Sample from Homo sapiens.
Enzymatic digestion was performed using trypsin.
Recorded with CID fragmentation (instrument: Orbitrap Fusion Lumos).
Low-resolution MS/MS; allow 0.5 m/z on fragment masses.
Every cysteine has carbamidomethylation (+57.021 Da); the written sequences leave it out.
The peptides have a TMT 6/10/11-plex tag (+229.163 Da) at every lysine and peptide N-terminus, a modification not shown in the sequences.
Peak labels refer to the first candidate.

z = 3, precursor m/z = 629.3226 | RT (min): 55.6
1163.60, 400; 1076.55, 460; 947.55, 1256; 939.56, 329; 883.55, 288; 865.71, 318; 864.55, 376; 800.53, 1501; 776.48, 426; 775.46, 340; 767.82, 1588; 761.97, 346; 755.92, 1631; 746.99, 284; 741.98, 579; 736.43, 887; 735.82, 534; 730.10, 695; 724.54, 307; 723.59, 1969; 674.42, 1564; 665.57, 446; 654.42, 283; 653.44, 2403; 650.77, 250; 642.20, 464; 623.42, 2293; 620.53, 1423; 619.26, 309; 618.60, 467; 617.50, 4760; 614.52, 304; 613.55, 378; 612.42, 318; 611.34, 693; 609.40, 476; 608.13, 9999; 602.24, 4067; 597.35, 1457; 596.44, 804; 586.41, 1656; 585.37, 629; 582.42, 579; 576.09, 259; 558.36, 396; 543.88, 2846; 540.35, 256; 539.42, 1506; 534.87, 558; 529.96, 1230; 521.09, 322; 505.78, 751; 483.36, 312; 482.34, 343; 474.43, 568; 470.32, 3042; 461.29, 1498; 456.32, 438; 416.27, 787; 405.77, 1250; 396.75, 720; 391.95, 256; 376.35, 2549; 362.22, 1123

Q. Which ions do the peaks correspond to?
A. 376.35 y1 | 539.42 y2 | 653.44 y3 | 800.53 y4 | 947.55 y5 | 1076.55 y6 | 1163.60 y7 | 582.42 y7 2+ | 416.27 b2 | 586.41 b4 | 723.59 b5 | 362.22 b5 2+ | 405.77 b6 2+ | 939.56 b7 | 470.32 b7 2+ | 543.88 b8 2+ | 617.50 b9 2+ | 674.42 b10 2+ | 755.92 b11 2+ | 461.29 b7-H2O 2+ | 558.36 a4 | 623.42 parent-H2O 3+ | 540.35 y2 iso1 | 654.42 y3 iso1 | 724.54 b5 iso1

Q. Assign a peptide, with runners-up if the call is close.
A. ADGLHSEFM(ox)NYK
Confidence: 99%
Lower-ranked matches: none found

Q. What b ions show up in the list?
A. b2, b4, b5, b6, b7, b8, b9, b10 and b11.

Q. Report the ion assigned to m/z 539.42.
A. m/z 539.42 is labelled y2, which refers to the last 2 residues (YK), charge 1+.